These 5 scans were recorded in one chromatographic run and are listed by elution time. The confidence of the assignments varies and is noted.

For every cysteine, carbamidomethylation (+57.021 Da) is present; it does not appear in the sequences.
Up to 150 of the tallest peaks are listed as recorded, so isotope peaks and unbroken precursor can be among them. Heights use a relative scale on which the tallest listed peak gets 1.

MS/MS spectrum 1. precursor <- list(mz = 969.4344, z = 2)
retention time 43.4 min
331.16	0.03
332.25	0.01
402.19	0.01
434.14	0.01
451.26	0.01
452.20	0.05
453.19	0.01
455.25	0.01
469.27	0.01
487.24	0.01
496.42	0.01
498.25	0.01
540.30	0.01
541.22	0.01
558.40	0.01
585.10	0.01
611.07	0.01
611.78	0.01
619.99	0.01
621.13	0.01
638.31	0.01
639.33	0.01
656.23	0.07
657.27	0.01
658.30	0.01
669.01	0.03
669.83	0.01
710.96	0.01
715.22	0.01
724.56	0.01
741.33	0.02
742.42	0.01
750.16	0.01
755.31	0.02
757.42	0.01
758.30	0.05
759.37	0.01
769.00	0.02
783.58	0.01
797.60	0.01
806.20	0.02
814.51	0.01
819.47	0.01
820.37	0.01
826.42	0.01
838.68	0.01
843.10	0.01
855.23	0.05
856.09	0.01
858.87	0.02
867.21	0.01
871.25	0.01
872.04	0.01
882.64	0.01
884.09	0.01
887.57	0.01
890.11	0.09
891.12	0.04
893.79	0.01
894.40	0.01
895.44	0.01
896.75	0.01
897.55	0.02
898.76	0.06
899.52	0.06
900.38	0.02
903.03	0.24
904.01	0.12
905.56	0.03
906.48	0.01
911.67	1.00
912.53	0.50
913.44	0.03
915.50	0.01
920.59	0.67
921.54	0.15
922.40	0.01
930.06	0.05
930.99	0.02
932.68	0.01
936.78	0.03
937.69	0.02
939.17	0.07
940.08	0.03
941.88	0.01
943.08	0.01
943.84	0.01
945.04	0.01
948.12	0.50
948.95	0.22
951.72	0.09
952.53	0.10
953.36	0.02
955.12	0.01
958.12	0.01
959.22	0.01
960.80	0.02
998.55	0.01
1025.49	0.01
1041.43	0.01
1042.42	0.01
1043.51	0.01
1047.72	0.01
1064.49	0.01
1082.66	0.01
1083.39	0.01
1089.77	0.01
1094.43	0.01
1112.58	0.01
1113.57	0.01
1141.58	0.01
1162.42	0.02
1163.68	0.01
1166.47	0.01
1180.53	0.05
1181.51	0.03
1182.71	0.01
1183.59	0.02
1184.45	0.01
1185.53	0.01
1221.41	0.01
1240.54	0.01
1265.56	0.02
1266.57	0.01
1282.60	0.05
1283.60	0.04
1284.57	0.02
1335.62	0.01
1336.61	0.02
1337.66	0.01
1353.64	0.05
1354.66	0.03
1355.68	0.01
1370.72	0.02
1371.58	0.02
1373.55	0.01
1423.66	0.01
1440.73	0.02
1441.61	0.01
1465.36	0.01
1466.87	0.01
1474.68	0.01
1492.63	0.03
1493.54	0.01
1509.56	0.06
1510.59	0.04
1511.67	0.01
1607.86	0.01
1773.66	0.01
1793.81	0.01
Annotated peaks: 758.30: y(6) | 855.23: y(7) | 905.56: y(15)++ | 1180.53: b(10) | 1336.61: b(11) | 741.33: y(6)-NH3 | 920.59: precursor-H3PO4++ | 742.42: y(6)-NH3 13C | 759.37: y(6) 13C | 856.09: y(7) 13C | 1181.51: b(10) 13C | 1337.66: b(11) 13C
Top candidate: QFGYS[Phospho]DFTGPREALNR, 35%; ENKEQET[Phospho]QISKGDHSK, 20%; QFGY[Phospho]SDFTGPREALNR, 10%

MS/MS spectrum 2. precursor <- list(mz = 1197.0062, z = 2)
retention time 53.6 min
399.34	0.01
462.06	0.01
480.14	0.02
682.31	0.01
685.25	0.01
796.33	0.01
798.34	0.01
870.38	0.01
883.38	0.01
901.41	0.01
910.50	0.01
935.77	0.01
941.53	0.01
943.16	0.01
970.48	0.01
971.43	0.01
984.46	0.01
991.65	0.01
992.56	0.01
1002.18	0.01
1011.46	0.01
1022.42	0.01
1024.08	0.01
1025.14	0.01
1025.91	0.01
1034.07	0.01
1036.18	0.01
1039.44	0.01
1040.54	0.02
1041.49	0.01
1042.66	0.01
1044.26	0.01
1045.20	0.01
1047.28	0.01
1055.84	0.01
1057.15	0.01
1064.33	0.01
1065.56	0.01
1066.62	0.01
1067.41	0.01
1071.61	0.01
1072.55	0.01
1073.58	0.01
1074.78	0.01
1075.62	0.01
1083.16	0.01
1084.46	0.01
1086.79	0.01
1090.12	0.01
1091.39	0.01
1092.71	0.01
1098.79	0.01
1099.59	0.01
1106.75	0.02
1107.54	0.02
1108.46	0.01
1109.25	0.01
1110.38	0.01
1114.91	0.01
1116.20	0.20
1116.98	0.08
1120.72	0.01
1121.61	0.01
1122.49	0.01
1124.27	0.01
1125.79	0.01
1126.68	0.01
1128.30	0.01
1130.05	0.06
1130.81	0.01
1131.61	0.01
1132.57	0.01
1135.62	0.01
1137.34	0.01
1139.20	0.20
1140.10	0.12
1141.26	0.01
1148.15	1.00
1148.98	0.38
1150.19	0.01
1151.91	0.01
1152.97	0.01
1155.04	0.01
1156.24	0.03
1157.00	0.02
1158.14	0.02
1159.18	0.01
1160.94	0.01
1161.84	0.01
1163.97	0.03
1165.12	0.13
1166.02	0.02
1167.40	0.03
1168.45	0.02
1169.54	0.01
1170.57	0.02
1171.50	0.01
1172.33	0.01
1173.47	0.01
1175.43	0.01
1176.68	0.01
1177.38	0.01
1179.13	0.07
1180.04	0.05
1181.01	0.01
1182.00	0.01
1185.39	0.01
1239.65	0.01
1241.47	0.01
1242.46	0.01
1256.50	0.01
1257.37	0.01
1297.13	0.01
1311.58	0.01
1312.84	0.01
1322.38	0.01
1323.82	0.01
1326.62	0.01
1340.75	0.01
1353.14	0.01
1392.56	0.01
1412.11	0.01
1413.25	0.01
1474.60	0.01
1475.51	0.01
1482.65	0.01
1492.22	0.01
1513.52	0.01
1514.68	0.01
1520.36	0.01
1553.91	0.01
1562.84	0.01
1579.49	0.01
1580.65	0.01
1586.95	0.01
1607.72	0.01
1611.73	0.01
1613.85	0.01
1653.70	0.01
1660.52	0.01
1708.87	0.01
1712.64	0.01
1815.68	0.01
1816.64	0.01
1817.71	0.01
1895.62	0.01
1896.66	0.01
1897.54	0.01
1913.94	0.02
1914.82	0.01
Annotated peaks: 1913.94: b(17) | 1167.40: b(10)-H3PO4 | 1148.15: precursor-H3PO4++ | 1168.45: b(10)-H3PO4 13C | 1914.82: b(17) 13C
Top candidate: IAELEEERS[Phospho]QGSTSNSDWM[Oxidation]K, 80%

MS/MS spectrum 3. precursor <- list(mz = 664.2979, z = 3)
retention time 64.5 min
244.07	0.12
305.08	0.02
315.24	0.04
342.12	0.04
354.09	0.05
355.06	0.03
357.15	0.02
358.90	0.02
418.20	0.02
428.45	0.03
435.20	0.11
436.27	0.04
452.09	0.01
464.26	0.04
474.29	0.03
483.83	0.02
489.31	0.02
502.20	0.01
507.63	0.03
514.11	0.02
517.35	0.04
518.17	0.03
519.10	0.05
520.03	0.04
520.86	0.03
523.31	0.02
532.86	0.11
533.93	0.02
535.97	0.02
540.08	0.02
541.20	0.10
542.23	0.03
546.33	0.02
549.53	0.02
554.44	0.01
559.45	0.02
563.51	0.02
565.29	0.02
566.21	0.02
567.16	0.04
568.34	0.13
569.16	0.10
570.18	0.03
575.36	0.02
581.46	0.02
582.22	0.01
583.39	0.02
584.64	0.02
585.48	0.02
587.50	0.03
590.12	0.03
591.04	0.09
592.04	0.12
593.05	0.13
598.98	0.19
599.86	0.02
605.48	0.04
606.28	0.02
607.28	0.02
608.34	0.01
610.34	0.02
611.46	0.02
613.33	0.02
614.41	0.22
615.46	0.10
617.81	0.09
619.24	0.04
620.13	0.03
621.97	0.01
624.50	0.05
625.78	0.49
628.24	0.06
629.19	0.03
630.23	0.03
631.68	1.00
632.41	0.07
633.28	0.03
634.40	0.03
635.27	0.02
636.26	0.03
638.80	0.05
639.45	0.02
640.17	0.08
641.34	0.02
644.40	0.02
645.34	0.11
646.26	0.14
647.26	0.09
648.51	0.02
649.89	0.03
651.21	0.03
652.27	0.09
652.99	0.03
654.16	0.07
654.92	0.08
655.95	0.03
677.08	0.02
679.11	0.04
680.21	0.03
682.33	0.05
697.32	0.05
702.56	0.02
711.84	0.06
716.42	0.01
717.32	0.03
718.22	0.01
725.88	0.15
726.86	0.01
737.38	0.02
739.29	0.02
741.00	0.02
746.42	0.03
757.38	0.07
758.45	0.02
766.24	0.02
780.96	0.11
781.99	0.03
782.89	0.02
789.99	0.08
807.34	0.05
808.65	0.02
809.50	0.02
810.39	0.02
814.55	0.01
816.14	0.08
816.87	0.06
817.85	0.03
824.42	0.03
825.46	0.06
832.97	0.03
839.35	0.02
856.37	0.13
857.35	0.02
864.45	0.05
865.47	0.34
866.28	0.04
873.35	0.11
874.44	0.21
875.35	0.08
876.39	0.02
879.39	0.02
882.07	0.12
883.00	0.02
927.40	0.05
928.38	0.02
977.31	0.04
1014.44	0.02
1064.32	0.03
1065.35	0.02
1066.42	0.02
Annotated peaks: 244.07: y(2) | 697.32: y(6) | 977.31: y(8) | 1064.32: y(9) | 532.86: y(9)++ | 568.34: y(10)++ | 617.81: y(11)++ | 725.88: y(13)++ | 882.07: y(16)++ | 357.15: b(3) | 541.20: b(5) | 628.24: b(6) | 757.38: b(7) | 856.37: b(8) | 927.40: b(9) | 1014.44: b(10) | 591.04: b(11)++ | 874.44: b(16)++ | 598.98: b(12)-H3PO4++ | 865.47: b(16)-H2O++ | 631.68: precursor-H3PO4+++ | 758.45: b(7) 13C | 857.35: b(8) 13C | 928.38: b(9) 13C | 1065.35: y(9) 13C
Top candidate: VEQALSEVASS[Phospho]LQS[Phospho]SAPK, 65%; VEQALSEVASS[Phospho]LQSS[Phospho]APK, 20%; VEQALSEVAS[Phospho]SLQS[Phospho]SAPK, 10%

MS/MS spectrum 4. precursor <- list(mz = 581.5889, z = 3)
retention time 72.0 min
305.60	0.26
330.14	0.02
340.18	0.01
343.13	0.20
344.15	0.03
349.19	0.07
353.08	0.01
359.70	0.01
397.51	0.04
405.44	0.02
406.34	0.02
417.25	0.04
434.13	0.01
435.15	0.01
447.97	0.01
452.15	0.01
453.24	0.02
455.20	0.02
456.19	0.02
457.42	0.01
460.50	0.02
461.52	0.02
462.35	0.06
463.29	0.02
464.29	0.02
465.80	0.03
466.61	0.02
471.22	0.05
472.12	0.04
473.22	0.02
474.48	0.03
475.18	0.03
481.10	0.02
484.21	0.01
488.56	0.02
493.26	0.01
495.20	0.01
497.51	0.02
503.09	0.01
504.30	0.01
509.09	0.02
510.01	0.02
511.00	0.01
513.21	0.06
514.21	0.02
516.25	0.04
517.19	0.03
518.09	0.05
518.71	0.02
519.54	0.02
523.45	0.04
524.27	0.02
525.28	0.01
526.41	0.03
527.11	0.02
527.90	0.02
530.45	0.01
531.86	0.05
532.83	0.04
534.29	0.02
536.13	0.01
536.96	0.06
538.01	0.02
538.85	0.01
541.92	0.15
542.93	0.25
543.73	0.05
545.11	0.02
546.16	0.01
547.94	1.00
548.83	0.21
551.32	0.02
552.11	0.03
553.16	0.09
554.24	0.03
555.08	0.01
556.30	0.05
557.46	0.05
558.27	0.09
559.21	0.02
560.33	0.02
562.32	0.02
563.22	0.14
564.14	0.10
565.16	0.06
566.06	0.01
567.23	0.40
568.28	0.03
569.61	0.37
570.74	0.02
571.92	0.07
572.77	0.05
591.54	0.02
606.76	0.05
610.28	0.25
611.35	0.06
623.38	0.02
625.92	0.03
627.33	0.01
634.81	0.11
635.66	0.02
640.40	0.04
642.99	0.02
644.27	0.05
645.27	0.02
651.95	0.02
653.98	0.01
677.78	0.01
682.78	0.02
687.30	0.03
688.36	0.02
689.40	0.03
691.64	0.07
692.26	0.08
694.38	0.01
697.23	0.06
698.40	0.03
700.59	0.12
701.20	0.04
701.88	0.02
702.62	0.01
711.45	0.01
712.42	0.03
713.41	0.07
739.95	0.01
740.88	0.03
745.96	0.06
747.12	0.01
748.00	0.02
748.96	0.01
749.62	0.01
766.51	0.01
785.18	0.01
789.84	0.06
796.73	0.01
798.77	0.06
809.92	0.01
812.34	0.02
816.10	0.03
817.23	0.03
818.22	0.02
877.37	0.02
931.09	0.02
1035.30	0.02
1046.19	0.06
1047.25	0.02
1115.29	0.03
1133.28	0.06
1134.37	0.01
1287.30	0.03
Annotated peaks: 343.13: y(3) | 513.21: y(5) | 610.28: y(6) | 305.60: y(6)++ | 697.23: y(7) | 816.10: b(7) | 1046.19: b(9) | 1133.28: b(10) | 567.23: b(10)++ | 1287.30: b(12) | 1035.30: b(10)-H3PO4 | 1115.29: b(10)-H2O | 518.09: b(10)-H3PO4++ | 558.27: b(10)-H2O++ | 700.59: b(13)++ or b(14)-H3PO4++ | 514.21: y(5) 13C | 611.35: y(6) 13C | 698.40: y(7) 13C | 1047.25: b(9) 13C | 1134.37: b(10) 13C
Top candidate: FS[Phospho]IGSDEDDSPGLPVK, 50%; FSIGS[Phospho]DEDDSPGLPVK, 50%

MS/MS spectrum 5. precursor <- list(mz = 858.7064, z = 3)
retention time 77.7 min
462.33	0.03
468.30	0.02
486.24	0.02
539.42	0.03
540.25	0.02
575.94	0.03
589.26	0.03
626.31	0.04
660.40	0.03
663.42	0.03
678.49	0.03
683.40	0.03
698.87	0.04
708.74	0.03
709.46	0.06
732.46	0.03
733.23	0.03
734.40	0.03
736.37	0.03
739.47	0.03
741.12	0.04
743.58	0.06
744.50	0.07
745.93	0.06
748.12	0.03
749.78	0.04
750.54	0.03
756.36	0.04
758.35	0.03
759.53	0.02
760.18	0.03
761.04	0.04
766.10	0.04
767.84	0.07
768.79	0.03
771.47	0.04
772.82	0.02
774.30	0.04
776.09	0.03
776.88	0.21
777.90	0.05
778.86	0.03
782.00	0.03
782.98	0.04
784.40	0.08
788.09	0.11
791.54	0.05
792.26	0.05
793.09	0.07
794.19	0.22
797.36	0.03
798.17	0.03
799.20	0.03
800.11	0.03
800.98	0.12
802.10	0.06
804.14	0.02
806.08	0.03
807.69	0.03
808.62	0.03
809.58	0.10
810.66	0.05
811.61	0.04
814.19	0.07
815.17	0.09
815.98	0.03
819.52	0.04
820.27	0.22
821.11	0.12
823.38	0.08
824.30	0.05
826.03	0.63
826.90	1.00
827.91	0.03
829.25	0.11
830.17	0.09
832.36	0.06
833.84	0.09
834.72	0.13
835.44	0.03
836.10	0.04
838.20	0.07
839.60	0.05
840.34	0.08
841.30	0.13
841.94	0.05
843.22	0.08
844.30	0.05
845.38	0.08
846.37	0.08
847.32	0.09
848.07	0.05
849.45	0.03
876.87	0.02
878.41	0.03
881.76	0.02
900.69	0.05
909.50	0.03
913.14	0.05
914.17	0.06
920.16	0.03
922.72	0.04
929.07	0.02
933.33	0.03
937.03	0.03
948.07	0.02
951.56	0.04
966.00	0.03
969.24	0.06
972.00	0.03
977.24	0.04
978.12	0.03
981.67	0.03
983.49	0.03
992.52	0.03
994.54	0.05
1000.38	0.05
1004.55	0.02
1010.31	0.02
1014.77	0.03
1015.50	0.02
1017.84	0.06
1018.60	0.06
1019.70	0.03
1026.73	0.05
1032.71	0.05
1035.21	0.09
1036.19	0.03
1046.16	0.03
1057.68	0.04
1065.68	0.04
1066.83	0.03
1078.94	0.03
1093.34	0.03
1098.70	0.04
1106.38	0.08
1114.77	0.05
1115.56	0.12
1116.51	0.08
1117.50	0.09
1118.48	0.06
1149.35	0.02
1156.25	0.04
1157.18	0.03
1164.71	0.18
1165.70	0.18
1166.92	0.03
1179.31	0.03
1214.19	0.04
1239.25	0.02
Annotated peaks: 468.30: y(4) | 626.31: y(6) | 1035.21: y(18)++ | 1164.71: y(20)++ | 776.88: y(20)+++ | 826.03: precursor-H3PO4+++
Top candidate: VFVCDQLES[Phospho]PTGFCLDSAPSHK, 75%; VFVCDQLESPTGFCLDS[Phospho]APSHK, 10%; VFVCDQLESPT[Phospho]GFCLDSAPSHK, 10%

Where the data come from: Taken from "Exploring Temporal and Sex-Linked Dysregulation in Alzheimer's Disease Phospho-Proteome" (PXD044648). organism=Mus musculus. Global hippocampal phosphoproteome profiling of the 5XFAD familial Alzheimer's disease mouse model versus wild-type mice across three ages (three, six and nine months) with equal numbers of males and females. These runs belong to the nine-month time point. Hippocampus lysed in 2% SDS with protease/phosphatase inhibitors, FASP digestion with LysC/trypsin, C18 desalting, TiO2 phosphopeptide enrichment; 300 ng injected, randomized; NanoAcquity UPLC with Orbitrap Elite LC-MS/MS. Sample conditions: material: hippocampus; time: 9 months of age; extract: TiO2-enriched phosphopeptides. Enzymatic digestion was performed using trypsin. How were the spectra acquired? On LTQ Orbitrap Elite, using CID. Fragments were measured at unit resolution, so match them within 0.5 m/z.